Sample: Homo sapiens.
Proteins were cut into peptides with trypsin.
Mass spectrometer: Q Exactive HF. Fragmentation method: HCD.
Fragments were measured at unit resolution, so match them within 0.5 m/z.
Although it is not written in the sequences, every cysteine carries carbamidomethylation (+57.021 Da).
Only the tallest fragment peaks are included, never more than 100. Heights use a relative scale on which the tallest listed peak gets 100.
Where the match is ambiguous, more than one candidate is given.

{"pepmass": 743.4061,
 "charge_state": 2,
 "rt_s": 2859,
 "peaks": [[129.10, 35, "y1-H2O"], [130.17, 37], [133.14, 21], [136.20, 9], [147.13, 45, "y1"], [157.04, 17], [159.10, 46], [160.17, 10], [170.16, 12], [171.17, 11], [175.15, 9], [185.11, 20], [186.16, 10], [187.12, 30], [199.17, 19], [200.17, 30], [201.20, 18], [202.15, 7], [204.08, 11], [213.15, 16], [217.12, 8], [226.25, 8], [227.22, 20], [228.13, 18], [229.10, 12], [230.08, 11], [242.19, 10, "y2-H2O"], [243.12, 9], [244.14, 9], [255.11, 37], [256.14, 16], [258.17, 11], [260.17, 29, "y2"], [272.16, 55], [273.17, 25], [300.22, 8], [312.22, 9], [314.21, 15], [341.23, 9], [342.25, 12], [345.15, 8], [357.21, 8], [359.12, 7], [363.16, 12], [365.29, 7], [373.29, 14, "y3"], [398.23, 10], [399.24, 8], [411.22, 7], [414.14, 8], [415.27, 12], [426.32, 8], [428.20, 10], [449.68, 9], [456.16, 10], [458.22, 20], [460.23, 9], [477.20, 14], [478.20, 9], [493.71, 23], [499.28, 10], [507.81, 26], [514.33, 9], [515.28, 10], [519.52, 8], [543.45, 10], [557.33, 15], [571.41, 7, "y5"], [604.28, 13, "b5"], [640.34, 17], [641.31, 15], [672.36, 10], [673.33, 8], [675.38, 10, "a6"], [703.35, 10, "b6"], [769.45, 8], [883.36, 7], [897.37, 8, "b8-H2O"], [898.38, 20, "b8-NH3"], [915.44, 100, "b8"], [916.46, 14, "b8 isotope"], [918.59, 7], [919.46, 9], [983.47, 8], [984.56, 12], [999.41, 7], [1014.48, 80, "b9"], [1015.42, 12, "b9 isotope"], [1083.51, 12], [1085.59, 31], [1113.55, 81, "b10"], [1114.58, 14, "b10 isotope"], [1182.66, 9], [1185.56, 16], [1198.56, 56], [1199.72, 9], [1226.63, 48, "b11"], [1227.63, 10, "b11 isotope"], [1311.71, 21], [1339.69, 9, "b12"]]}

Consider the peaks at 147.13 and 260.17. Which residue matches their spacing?
The interval measures 113.04 and matches leucine or isoleucine (L/I), residue mass 113.08.

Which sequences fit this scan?
MNSDRVPDVVLIK
Match confidence: 0.99